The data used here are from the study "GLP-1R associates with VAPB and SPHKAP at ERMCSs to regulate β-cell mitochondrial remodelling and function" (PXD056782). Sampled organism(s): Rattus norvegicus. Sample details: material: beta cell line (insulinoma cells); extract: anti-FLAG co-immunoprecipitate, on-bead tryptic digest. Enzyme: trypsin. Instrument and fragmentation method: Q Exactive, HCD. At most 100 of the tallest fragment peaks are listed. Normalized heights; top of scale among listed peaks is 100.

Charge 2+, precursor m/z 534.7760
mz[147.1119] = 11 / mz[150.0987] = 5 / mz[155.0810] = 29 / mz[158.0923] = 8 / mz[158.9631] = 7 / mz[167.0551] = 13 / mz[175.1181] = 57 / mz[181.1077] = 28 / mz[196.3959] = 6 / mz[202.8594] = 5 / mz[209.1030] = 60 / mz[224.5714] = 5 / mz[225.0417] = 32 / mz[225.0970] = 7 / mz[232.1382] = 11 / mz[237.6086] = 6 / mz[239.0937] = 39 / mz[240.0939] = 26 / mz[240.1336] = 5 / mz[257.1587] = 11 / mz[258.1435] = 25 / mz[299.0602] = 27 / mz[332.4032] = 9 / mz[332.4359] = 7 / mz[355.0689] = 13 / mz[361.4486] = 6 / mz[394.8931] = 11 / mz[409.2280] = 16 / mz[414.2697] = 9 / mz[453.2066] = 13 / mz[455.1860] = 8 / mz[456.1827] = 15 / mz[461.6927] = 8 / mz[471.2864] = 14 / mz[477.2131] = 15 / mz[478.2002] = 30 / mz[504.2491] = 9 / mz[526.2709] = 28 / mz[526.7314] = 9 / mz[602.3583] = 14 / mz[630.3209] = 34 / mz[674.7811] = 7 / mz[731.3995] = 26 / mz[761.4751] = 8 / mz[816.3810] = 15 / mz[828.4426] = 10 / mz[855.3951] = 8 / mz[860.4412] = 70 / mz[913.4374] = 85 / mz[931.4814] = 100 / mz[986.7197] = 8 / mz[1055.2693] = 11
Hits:
  HAEELQSVR | almost certain, 99%
Modifications: none
Elemental formula: C44H73N15O16
Intensity explained: 36%
Cleavages seen: 5 of 8
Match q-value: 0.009
Order taken from the database: L5-V8
Assignments:
ion	m/z
y1	175.1181
y5	602.3583
y6	731.3995
y7	860.4412
y8	931.4814
b2	209.1030
y1-NH3	158.0923
y2-NH3	257.1587
a2	181.1077